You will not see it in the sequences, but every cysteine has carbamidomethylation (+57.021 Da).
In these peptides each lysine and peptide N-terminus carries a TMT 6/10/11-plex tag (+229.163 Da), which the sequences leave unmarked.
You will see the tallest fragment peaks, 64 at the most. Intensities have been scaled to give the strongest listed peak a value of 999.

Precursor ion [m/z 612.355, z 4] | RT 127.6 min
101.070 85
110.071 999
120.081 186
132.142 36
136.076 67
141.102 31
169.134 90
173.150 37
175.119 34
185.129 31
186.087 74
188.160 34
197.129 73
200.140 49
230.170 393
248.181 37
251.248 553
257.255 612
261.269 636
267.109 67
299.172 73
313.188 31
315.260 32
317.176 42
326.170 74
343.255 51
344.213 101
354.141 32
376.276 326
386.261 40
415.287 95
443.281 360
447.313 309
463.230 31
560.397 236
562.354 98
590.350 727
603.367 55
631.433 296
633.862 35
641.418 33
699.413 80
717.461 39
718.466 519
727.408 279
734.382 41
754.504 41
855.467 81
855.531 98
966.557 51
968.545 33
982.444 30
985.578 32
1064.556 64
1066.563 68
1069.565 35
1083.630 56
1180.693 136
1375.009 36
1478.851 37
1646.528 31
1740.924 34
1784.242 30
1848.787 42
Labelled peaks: y1 at 376.276, y2 at 447.313, y3 at 560.397, y4 at 631.433, y5 at 718.466, y6 at 855.531, y8 at 1083.630, y9 at 1180.693, y12 at 1478.851, b1 at 344.213, b2 at 443.281, b3 at 590.350, b4 at 727.408, b5 at 855.467, b6 at 968.545, b9^2 at 633.862, y7-H2O at 966.557, a2 at 415.287, a3 at 562.354, a4 at 699.413, int. PV-CO at 169.134, int. LA at 185.129, int. AN at 186.087, int. PV at 197.129, int. EH at 267.109, int. LAN at 299.172, int. QLA at 313.188, int. PVE at 326.170, int. EHS at 354.141, int. PVEH at 463.230, imm. Q at 101.070, imm. H at 110.071, imm. F at 120.081, cleaved tag at 230.170
Interpretation: NVFHQLANLPVEHSAIAK (confidence 0.99)
PTMs: only the fixed ones | Calculated mass: 2445.3898 Da | Share of listed intensity explained: 68% | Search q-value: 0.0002 | Source protein: Protein HID1 (MGAL_10B078980, A0A8B6BQS7) | Position in protein: 557-574 | Taxon: Mytilus galloprovincialis | Order not fixed by the main ion series: A7-L9, V11-E12

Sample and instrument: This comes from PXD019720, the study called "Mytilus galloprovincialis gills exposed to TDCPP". Derived from Mytilus galloprovincialis. The protease used was trypsin. Analysis was carried out on LTQ Orbitrap Elite.